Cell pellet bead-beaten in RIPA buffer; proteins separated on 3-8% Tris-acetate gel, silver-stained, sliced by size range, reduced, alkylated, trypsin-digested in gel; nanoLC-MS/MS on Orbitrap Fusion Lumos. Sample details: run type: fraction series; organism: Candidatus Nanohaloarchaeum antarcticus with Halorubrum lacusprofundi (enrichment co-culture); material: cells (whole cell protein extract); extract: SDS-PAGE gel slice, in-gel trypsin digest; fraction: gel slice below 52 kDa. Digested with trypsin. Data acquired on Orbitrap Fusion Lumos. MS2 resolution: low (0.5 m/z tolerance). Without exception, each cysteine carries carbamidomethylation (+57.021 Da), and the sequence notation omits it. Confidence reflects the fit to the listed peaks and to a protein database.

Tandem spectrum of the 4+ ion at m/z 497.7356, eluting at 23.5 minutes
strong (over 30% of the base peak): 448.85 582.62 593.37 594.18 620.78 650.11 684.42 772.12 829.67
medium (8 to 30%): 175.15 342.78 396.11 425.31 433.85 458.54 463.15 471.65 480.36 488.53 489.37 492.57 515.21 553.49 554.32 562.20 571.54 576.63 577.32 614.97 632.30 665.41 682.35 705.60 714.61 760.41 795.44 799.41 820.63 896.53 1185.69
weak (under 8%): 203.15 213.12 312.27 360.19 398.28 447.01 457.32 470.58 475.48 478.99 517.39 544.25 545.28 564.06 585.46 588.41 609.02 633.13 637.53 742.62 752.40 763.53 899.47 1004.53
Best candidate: GADSDDELPEKAKDNVER (99%)
PTMs: none | Molecular formula: C80H130N24O35 | Matched intensity: 48% | Measured neutral mass: 1986.913 Da | Stretches of unproven order: G1-A2, P9-E10, K11-A12, N15-E17
Marked peaks:
- y1, 175.15
- y10^3, 396.11
- y11^3, 433.85
- y8^2, 480.36
- b10^2 or y13^3, 515.21
- y4, 517.39
- y14^3, 553.49
- y15^3, 582.62
- y10^2, 593.37
- b12^2, 614.97
- y16^3, 620.78
- y5, 632.30
- y5+i, 633.13
- y11^2, 650.11
- y12-H2O^2, 705.60
- y12^2, 714.61
- y6, 760.41
- y13^2, 772.12
- y14-H2O^2, 820.63
- y14^2, 829.67
- y10, 1185.69